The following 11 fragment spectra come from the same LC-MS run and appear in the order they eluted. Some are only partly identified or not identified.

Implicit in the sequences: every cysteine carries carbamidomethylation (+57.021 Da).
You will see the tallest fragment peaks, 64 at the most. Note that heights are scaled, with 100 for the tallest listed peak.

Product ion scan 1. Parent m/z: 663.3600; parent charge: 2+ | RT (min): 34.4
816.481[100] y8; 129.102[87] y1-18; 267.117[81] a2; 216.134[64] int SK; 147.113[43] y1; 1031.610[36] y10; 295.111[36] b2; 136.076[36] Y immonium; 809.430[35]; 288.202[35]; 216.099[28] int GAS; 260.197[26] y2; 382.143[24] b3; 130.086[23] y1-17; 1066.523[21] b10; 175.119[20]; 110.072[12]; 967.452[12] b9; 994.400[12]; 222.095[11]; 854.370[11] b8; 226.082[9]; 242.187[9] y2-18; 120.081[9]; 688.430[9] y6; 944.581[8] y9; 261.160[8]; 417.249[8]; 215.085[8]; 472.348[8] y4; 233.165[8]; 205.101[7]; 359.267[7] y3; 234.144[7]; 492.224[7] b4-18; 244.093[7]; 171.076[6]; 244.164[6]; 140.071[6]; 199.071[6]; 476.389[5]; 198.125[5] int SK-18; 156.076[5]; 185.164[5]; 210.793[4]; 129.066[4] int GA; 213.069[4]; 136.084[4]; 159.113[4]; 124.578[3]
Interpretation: MYSKGASEIVLK
Confidence: 99%
Close rivals: n/a
Observed mass: 1324.705 Da

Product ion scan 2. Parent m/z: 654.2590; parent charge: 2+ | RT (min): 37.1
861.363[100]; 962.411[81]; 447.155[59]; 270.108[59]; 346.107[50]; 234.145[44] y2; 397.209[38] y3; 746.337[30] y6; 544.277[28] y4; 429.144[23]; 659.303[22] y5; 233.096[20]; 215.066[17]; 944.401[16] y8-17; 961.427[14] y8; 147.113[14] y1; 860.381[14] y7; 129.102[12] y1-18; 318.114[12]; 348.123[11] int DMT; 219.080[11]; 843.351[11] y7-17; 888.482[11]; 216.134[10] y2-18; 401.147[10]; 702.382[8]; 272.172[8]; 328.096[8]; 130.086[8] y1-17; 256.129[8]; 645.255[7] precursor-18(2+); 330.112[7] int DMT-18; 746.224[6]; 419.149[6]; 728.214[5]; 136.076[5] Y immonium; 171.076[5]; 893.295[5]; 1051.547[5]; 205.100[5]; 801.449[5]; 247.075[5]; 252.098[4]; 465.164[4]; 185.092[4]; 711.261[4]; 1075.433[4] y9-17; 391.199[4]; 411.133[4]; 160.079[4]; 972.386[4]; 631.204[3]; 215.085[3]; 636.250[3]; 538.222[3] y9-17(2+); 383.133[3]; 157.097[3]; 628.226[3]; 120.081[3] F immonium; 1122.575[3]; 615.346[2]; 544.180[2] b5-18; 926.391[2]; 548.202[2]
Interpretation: (carb)-GDMTNSDFYSK
Confidence: 90%
Close rivals: n/a
Observed mass: 1306.503 Da

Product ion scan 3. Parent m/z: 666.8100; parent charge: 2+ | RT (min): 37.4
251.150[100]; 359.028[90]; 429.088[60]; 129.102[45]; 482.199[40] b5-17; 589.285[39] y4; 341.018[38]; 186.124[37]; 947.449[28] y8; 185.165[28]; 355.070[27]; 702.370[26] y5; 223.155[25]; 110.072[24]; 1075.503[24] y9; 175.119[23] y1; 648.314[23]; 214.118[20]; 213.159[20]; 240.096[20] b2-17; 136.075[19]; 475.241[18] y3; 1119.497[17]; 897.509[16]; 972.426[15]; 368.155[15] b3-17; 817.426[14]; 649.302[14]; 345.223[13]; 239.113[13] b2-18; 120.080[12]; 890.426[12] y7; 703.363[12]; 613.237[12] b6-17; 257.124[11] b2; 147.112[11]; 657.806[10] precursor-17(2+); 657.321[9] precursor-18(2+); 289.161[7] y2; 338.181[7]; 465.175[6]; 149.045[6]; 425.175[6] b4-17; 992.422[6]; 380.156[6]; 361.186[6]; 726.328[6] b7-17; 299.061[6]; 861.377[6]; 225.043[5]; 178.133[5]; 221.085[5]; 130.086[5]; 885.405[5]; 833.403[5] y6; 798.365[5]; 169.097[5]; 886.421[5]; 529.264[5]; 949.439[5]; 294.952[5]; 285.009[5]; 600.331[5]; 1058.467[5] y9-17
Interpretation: QQQGGMINWNR at M+1
Confidence: 65%
Close rivals: QQQ(deam)GGMINWNR - 15%; Q(deam)QQGGMINWNR - 10%
Observed mass: 1331.605 Da (M+1 peak)

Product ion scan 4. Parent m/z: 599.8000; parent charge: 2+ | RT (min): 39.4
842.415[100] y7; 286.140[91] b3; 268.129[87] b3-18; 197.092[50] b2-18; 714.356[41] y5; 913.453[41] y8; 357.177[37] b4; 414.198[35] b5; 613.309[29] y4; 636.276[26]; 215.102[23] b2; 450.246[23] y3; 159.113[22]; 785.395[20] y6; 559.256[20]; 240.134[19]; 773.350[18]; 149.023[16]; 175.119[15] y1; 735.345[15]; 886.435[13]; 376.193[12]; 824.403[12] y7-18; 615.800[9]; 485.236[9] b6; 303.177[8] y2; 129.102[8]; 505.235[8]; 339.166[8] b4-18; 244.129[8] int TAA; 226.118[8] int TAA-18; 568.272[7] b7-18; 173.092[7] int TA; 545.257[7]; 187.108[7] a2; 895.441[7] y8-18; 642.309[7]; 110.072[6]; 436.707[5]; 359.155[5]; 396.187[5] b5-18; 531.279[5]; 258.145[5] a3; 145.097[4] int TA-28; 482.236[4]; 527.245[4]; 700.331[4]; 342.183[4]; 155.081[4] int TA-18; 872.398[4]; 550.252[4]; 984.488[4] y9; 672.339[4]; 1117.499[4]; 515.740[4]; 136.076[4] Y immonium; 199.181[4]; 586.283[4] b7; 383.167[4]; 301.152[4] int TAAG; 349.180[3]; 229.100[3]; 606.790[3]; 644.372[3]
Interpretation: (ac)-ATAAGATYFQR
Confidence: 90%
Close rivals: n/a
Observed mass: 1197.585 Da

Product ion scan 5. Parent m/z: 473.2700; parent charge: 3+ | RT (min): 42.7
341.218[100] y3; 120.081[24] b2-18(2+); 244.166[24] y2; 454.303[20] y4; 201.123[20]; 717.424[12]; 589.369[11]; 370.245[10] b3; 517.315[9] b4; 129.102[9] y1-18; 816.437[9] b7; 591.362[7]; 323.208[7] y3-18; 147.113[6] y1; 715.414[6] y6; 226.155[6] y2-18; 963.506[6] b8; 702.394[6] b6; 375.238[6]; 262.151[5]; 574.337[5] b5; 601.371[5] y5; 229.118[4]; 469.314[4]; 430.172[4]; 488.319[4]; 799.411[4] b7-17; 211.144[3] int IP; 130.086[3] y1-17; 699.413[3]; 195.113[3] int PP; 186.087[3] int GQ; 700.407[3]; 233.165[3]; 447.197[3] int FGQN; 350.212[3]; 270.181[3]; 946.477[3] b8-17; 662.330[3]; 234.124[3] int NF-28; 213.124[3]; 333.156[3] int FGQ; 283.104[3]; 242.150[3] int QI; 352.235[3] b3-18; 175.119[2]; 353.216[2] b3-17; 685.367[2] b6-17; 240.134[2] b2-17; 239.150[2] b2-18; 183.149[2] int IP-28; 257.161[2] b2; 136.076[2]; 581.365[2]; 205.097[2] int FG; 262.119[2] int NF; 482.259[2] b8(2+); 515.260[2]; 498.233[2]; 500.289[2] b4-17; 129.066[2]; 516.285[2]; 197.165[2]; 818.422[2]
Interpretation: KQIFGQNFIPPK at M+1
Confidence: 90%
Close rivals: n/a
Observed mass: 1416.788 Da (M+1 peak)

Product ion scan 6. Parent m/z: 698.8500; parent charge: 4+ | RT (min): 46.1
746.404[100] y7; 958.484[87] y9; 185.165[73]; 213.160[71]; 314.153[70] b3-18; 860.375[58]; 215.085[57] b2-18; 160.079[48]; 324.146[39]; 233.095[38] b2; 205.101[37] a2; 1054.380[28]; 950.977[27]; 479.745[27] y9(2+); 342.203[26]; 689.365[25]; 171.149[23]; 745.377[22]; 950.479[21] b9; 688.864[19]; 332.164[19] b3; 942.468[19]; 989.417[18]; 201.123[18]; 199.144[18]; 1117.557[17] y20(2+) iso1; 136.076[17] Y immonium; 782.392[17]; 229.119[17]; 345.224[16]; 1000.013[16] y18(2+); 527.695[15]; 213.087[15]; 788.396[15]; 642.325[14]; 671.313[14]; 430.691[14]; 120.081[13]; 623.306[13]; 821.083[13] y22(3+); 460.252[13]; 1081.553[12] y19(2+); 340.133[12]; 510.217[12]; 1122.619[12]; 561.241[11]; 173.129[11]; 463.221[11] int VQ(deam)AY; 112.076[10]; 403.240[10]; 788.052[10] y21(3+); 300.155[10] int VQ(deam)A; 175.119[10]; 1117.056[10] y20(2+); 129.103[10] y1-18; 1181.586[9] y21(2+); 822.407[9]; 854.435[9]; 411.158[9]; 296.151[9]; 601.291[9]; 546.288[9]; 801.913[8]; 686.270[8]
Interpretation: MTVVQ(deam)AYVGDVHYKEIPDPSSINTK
Confidence: 45%
Close rivals: MTVVQAYVGDVHYKEIPDPSSINTK at M+1 - 45%
The 1 Da shift has two readings: isotope or deamidation.
Observed mass: 2791.371 Da

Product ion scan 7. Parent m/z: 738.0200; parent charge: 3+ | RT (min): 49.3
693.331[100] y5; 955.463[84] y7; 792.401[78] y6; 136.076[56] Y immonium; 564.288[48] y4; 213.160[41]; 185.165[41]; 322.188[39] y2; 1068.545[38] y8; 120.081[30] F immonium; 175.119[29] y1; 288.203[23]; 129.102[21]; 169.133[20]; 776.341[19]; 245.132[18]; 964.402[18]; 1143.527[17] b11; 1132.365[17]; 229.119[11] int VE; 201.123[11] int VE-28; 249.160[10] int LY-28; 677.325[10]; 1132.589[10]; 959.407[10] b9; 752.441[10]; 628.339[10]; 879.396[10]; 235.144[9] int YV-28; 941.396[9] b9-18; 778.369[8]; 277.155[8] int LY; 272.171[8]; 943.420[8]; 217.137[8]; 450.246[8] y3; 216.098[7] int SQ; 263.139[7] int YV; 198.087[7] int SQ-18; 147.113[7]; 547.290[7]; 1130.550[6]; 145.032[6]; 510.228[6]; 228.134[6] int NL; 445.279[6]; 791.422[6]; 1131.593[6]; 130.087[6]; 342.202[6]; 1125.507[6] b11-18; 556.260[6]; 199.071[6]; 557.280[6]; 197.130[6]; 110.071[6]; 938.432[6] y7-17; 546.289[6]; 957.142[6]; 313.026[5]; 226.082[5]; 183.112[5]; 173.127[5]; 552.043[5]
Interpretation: EAGSQKDENLALYVENQFR at M+1
Confidence: 90%
Close rivals: n/a
Observed mass: 2211.038 Da (M+1 peak)

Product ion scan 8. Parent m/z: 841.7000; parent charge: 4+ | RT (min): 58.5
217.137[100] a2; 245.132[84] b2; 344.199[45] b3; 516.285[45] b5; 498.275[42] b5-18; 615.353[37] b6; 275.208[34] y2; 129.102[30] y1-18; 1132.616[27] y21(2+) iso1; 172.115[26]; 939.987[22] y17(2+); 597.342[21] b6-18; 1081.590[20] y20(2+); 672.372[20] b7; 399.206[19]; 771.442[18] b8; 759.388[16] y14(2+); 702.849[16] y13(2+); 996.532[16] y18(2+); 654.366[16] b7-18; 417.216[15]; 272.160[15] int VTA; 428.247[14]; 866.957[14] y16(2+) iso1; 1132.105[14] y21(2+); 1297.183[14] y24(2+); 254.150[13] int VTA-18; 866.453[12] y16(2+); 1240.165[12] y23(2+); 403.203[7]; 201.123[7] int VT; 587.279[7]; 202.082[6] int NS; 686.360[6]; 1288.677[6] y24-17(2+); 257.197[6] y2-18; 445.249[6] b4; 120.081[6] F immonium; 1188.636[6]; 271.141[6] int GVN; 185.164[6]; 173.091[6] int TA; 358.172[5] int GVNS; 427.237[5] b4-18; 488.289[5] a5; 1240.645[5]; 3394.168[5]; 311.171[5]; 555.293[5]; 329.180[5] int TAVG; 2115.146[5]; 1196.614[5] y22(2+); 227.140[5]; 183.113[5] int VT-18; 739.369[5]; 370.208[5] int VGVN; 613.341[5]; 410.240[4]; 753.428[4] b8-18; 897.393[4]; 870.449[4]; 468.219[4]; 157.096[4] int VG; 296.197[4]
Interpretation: MLVTAVGVNSQ(deam)TGIIFTLLGAGGEEEEKKDKK
Confidence: 60%
Close rivals: MLVTAVGVNSQTGIIFTLLGAGGEEEEKKDKK at M+1 - 20%; MLVTAVGVN(deam)SQTGIIFTLLGAGGEEEEKKDKK - 15%
Observed mass: 3362.771 Da

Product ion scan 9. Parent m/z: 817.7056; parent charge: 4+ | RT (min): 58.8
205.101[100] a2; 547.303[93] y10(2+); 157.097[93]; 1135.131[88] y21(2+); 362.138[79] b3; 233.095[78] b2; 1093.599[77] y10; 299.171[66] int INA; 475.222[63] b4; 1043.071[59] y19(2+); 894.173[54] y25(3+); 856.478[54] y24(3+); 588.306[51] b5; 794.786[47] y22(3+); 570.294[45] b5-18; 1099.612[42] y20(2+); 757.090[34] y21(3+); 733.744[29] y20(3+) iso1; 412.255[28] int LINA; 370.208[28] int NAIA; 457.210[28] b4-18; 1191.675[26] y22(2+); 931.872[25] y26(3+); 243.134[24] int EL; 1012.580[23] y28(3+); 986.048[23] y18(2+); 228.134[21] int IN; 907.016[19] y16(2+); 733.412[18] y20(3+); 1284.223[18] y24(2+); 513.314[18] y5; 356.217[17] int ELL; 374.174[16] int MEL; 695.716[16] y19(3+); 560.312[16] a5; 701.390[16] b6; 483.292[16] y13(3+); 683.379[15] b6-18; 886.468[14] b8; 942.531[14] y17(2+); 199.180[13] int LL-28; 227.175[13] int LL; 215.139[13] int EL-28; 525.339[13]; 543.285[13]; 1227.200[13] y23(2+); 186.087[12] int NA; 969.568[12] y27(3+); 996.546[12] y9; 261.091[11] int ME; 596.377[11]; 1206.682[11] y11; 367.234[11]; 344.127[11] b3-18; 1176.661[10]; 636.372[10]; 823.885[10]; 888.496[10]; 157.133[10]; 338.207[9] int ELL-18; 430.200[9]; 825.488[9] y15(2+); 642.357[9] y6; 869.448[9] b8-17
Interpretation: TMELLINAIAINSAYTTKILPPEKEGALPR
Confidence: 99%
Close rivals: n/a
Observed mass: 3266.793 Da

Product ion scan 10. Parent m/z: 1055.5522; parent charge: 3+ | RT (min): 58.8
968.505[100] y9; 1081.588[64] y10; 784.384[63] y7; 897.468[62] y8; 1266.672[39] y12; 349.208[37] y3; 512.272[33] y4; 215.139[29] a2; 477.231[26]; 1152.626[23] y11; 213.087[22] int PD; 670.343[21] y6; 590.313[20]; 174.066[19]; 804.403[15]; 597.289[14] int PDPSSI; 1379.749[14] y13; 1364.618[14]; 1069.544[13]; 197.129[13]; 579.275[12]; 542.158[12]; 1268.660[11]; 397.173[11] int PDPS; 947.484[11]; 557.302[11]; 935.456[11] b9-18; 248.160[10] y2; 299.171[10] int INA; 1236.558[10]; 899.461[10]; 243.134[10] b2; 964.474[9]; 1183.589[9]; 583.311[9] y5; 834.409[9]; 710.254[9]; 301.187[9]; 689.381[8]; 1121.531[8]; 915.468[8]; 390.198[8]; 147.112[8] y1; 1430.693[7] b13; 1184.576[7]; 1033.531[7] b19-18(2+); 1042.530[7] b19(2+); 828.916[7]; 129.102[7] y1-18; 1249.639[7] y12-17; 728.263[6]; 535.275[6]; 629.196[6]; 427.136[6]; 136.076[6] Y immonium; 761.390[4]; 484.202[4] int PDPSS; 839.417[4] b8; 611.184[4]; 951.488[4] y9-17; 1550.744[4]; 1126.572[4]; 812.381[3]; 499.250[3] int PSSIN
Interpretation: EIPDPSSINTKTM(ox)ELLINAIAINSAYTTK
Confidence: 99%
Close rivals: n/a
Observed mass: 3163.635 Da

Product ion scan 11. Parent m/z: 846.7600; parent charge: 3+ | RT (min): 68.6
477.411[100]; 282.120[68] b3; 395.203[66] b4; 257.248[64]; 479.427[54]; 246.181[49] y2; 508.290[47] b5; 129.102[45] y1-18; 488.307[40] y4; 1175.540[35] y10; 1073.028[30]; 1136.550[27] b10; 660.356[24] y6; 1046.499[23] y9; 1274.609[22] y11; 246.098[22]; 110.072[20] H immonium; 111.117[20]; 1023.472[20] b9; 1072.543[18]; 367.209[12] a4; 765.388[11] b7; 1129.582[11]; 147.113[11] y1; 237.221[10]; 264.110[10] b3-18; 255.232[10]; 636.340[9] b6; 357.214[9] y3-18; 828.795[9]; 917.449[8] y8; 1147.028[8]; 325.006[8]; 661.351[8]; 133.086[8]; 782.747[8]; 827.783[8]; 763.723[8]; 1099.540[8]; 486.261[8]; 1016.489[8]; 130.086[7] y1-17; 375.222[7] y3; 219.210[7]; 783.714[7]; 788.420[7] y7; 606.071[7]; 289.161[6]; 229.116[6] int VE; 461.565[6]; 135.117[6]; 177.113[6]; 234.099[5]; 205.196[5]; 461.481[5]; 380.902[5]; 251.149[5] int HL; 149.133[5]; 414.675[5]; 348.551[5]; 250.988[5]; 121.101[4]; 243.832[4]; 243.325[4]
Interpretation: GSHLIQEEEIKVEEEQGDIEVK
Confidence: 99%
Close rivals: n/a
Observed mass: 2537.258 Da

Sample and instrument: This one is from Homo sapiens. Proteins were proteolysed with trypsin. Fragmentation type: HCD.